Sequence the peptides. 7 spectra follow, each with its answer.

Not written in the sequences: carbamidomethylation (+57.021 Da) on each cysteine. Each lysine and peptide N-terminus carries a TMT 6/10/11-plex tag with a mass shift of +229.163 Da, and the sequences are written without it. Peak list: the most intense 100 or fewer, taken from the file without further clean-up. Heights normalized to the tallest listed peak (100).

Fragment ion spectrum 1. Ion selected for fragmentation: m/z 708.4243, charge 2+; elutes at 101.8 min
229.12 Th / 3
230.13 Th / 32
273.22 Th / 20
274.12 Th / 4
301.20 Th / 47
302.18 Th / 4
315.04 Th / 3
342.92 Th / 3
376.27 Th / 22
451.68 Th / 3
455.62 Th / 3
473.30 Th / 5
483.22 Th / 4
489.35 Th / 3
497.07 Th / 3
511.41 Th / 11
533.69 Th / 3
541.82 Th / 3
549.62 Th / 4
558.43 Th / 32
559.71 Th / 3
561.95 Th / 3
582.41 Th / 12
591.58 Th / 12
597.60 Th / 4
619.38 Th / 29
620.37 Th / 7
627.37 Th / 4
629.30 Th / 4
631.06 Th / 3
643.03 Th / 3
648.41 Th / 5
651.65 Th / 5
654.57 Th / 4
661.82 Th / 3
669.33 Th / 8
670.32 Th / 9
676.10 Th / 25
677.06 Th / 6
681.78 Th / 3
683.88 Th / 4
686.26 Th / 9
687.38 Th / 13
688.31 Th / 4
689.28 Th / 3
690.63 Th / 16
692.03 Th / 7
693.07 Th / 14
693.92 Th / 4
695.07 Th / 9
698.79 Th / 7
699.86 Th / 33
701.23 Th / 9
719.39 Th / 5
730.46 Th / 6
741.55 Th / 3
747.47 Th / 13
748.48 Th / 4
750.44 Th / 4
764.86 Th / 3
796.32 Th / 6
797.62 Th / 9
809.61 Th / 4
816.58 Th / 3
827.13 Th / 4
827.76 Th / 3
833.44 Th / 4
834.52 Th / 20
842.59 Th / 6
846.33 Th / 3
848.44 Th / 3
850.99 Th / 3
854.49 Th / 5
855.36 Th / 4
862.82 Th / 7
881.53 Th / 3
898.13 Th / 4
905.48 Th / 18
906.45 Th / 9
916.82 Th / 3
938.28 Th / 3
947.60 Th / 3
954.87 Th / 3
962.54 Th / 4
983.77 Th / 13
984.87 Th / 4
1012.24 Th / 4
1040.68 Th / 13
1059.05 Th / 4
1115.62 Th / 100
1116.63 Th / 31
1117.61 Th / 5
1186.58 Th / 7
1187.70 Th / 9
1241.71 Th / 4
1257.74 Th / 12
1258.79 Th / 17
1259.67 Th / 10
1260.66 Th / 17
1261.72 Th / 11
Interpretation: APLASQGWK (confident)
Annotated peaks: a1 = 273.22 | b1 = 301.20 | y1 = 376.27 | b3 = 511.41 | y8^2 = 558.43 | b4 = 582.41 | y3 = 619.38 | y3 iso1 = 620.37 | b5 = 669.33 | parent-H2O^2 = 699.86 | y4-NH3 = 730.46 | y4 = 747.47 | y4 iso1 = 748.48 | b6 = 797.62 | y5 = 834.52 | b7 = 854.49 | y6 = 905.48 | y6 iso1 = 906.45 | b8 = 1040.68 | y8 = 1115.62 | y8 iso1 = 1116.63

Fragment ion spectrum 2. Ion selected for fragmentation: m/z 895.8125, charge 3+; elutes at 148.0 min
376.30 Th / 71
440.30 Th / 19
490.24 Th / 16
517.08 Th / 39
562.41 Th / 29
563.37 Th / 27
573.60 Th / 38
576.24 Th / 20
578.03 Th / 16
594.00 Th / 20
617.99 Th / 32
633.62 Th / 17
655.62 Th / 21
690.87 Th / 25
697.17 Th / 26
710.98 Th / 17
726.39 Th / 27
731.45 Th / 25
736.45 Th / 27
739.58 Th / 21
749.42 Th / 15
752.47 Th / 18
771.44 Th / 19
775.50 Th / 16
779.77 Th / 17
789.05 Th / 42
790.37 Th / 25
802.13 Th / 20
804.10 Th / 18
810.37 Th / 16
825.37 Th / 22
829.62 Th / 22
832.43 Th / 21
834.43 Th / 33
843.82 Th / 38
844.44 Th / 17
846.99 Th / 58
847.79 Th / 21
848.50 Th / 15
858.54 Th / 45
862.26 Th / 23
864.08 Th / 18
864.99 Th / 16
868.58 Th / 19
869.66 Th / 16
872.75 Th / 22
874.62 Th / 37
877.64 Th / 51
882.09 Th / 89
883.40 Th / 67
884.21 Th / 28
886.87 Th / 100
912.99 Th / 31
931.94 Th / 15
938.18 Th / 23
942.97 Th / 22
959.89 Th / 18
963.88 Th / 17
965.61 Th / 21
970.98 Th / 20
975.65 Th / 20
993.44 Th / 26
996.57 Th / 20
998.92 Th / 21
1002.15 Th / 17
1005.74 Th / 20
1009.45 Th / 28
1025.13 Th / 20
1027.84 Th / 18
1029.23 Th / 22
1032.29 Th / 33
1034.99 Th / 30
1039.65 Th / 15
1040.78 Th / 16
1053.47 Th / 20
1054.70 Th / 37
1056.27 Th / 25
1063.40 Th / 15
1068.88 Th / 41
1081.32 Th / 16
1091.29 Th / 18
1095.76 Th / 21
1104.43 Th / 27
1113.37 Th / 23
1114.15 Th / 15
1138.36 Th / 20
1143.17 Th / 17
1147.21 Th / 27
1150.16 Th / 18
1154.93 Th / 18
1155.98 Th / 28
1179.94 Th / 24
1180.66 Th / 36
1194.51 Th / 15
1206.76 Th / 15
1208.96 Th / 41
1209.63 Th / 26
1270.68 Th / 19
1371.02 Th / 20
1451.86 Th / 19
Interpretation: AEAFQLYQEAAQLDM[Oxidation]LLEK (probable)
Annotated peaks: y1 = 376.30 | y8^2 = 617.99 | b9^2 = 655.62 | b10^2 = 690.87 | b11^2 = 726.39 | y4 = 731.45 | b12^2 = 790.37 | b13^2 = 846.99 | y6 = 993.44 | b17^2 = 1091.29 | b8 = 1180.66 | b11 = 1451.86

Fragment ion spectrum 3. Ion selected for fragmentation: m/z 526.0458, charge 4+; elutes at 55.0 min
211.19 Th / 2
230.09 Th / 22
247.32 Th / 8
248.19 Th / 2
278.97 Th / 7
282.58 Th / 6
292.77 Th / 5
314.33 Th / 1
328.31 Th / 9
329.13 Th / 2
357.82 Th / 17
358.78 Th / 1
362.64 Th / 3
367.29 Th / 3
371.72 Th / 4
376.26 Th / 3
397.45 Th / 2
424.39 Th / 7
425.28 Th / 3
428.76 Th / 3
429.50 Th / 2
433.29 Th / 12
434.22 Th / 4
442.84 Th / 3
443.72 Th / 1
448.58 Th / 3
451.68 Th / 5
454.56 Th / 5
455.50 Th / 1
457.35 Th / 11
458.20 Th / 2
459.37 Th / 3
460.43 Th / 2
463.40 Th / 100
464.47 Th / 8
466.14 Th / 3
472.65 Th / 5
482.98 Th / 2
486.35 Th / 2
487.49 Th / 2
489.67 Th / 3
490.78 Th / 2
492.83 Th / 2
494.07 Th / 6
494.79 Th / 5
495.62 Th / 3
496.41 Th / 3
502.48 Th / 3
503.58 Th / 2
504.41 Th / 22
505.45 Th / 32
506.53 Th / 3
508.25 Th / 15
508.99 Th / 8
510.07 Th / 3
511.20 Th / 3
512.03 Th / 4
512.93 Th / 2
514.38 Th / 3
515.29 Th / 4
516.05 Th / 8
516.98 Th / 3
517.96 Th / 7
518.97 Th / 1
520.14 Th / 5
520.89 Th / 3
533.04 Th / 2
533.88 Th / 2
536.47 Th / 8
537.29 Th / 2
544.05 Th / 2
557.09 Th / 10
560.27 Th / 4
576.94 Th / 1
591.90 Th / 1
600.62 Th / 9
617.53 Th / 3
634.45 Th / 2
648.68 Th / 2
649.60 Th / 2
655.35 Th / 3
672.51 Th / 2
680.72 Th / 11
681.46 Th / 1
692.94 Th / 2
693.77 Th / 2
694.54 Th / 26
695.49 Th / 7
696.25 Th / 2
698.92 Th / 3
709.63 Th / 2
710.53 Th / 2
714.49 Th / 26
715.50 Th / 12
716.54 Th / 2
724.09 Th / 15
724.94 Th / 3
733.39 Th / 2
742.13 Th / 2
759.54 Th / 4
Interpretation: GHCASCQKPIAGK (confident)
Annotated peaks: b4^2 = 328.31 | y5^2 = 357.82 | y1 = 376.26 | b2 = 424.39 | b2 iso1 = 425.28 | y2 = 433.29 | y2 iso1 = 434.22 | b8^3 = 463.40 | y3 = 504.41 | y6^2 = 536.47 | b11^3 = 557.09 | y7^2 = 600.62 | y4 = 617.53 | b4 = 655.35 | y8^2 = 680.72 | b8^2 = 694.54 | y5 = 714.49 | y5 iso1 = 715.50 | y9^2 = 724.09

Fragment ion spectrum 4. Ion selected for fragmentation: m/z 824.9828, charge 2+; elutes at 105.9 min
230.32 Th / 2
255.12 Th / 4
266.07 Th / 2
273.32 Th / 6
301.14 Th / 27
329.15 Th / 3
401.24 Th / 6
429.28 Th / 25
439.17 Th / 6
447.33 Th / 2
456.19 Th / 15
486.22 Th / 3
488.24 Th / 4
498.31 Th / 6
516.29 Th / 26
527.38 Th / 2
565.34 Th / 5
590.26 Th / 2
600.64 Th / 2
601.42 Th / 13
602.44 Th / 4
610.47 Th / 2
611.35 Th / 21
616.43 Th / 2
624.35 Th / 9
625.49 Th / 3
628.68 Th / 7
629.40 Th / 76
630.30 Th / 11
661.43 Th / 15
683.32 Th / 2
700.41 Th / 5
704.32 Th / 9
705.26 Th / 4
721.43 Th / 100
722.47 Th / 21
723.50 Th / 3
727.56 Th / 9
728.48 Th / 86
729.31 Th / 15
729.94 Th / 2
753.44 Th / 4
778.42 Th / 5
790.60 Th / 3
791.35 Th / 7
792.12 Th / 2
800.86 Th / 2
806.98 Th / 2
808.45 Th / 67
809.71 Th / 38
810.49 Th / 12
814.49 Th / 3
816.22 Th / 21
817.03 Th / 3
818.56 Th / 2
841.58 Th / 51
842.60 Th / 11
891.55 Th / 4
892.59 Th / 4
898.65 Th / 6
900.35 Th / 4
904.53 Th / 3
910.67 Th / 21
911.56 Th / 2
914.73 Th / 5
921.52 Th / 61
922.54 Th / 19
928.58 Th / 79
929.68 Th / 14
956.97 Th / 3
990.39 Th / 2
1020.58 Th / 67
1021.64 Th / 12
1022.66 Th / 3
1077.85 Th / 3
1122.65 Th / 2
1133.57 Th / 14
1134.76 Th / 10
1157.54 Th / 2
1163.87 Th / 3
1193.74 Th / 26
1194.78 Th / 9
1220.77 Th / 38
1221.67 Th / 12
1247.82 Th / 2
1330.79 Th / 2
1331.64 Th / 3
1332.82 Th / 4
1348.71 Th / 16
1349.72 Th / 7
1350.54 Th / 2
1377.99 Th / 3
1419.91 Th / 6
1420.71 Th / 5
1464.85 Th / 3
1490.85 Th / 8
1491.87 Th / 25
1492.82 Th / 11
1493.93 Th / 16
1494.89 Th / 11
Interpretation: AQSLVISPPAPSPR (confident)
Annotated peaks: y2-NH3 = 255.12 | a1 = 273.32 | b1 = 301.14 | a2 = 401.24 | b2 = 429.28 | y4-NH3 = 439.17 | y4 = 456.19 | a3 = 488.24 | b3-H2O = 498.31 | b3 = 516.29 | y5 = 527.38 | a4 = 601.42 | b4-H2O = 611.35 | y6 = 624.35 | y6 iso1 = 625.49 | b4 = 629.40 | b4 iso1 = 630.30 | a5 = 700.41 | y7-NH3 = 704.32 | y7-NH3 iso1 = 705.26 | y7 = 721.43 | y7 iso1 = 722.47 | b5 = 728.48 | b5 iso1 = 729.31 | y8-NH3 = 791.35 | y8 = 808.45 | parent-H2O^2 = 816.22 | b6 = 841.58 | b6 iso1 = 842.60 | y9-NH3 = 904.53 | b7-H2O = 910.67 | y9 = 921.52 | y9 iso1 = 922.54 | b7 = 928.58 | b7 iso1 = 929.68 | y10 = 1020.58 | y10 iso1 = 1021.64 | b9 = 1122.65 | y11 = 1133.57 | y11 iso1 = 1134.76 | b10 = 1193.74 | b10 iso1 = 1194.78 | y12 = 1220.77 | y12 iso1 = 1221.67 | y13-H2O = 1330.79 | y13-NH3 = 1331.64 | y13 = 1348.71 | y13 iso1 = 1349.72

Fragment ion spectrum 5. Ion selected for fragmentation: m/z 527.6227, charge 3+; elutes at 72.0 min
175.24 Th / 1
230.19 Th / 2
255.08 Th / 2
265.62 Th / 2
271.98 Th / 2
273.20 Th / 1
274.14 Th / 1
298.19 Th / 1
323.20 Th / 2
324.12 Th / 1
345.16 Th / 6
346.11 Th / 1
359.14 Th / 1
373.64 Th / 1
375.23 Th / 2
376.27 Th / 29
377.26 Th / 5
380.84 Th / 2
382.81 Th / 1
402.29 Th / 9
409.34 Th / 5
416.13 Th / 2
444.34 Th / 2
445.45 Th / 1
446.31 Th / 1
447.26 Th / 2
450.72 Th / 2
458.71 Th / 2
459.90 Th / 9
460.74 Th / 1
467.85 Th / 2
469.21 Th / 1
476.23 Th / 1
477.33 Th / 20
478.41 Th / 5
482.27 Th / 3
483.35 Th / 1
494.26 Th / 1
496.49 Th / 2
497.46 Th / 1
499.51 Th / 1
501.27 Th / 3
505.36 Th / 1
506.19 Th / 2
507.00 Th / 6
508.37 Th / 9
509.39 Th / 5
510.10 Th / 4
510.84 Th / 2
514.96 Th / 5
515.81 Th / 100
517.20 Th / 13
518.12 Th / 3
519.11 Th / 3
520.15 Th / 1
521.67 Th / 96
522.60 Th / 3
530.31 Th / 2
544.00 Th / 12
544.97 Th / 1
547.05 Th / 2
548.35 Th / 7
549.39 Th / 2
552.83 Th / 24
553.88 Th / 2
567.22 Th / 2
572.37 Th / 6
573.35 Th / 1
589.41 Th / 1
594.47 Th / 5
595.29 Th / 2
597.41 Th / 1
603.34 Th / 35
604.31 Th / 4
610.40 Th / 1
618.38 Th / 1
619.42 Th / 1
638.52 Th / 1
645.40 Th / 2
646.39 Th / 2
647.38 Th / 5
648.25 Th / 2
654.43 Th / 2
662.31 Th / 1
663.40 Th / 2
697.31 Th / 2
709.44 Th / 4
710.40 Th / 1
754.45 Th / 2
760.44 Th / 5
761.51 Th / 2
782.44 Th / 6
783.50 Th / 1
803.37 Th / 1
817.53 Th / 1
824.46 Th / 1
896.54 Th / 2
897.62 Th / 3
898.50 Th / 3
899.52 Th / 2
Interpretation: DSSQLGTDATK (confident)
Annotated peaks: b1 = 345.16 | y1 = 376.27 | y1 iso1 = 377.26 | b5^2 = 380.84 | y6-H2O^2 = 402.29 | b6^2 = 409.34 | b7^2 = 459.90 | y2 = 477.33 | y2 iso1 = 478.41 | b3-H2O = 501.27 | b8-H2O^2 = 508.37 | b8^2 = 517.20 | parent-H2O^3 = 521.67 | b9-H2O^2 = 544.00 | y3 = 548.35 | y3 iso1 = 549.39 | b9^2 = 552.83 | b10^2 = 603.34 | y4-H2O = 645.40 | b4 = 647.38 | b4 iso1 = 648.25 | y4 = 663.40 | b5 = 760.44 | b5 iso1 = 761.51

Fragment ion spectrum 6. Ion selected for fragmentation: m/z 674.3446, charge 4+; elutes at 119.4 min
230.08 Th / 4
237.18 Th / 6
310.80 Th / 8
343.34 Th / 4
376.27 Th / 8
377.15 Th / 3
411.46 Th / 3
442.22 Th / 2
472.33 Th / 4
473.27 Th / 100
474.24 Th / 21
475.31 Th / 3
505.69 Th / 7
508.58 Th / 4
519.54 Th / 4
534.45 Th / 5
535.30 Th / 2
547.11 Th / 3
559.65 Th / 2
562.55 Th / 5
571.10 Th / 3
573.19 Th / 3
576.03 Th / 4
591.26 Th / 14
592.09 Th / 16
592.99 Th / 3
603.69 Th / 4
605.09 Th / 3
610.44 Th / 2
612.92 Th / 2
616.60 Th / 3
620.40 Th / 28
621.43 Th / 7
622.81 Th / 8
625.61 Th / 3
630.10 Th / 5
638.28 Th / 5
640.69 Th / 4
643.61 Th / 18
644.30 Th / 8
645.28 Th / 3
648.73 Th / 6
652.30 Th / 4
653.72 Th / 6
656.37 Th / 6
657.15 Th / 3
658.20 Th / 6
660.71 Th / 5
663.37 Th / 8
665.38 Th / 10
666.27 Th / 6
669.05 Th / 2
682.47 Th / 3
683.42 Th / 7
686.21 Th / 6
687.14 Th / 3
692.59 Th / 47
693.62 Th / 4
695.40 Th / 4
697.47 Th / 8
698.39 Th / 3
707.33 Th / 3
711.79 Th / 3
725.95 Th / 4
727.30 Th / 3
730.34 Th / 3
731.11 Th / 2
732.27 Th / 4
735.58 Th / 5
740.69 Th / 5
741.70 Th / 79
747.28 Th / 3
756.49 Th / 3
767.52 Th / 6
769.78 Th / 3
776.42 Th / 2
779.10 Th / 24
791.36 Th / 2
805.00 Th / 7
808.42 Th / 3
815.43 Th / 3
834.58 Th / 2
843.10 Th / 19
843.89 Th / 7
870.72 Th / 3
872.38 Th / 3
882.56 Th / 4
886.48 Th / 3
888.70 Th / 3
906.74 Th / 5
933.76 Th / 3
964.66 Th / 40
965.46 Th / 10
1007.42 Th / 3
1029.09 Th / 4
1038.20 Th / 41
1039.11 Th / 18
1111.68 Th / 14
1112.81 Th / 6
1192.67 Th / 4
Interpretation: GSHQISLDNPDYQQDFFPK (confident)
Annotated peaks: y1 = 376.27 | y1 iso1 = 377.15 | y2 = 473.27 | y2 iso1 = 474.24 | b9^2 = 591.26 | y3 = 620.40 | y3 iso1 = 621.43 | y4 = 767.52 | b12^2 = 779.10 | b13^2 = 843.10 | y5 = 882.56 | b15^2 = 964.66 | b16^2 = 1038.20 | b17^2 = 1111.68

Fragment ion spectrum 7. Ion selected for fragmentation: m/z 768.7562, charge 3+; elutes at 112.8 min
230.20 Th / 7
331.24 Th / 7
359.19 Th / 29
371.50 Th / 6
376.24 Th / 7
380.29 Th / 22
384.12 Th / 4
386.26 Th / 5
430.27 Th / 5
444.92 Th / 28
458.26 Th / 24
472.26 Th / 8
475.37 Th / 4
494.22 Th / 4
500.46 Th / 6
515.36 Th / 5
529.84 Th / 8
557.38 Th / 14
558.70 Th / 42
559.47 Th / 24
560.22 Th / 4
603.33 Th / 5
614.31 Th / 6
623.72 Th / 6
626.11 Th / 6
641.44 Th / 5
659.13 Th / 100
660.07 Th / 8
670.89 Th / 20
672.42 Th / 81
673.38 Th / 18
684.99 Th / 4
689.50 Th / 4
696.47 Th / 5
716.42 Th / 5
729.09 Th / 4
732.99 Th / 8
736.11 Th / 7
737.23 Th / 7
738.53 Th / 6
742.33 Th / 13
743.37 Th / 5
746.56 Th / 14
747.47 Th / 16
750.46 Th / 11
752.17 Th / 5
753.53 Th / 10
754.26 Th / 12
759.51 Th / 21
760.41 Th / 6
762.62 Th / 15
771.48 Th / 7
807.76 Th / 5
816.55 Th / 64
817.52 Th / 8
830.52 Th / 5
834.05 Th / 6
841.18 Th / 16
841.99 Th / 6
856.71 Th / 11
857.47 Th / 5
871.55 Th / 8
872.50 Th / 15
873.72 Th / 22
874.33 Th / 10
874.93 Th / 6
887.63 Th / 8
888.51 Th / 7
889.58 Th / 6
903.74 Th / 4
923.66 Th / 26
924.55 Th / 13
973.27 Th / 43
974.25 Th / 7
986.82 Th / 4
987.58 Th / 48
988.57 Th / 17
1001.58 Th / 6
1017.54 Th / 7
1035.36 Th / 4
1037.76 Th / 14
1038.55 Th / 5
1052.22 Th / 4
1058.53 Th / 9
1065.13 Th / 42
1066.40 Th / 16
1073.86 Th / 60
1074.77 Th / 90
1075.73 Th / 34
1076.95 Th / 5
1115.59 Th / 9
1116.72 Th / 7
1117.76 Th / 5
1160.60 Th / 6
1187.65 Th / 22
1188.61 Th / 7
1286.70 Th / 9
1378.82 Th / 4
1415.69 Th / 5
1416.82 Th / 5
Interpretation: ESQSPDTTIQRTVQQK (probable)
Annotated peaks: b1 = 359.19 | y1 = 376.24 | b3-NH3 = 557.38 | b10^2 = 659.13 | b6 = 873.72 | y15^2 = 973.27

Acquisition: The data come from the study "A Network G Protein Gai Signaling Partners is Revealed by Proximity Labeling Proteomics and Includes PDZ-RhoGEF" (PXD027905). The sample was sourced from Homo sapiens. Enzyme: trypsin. MS instrument: Orbitrap Fusion | fragmentation: CID. Expect fragment mass errors of up to 0.5 m/z.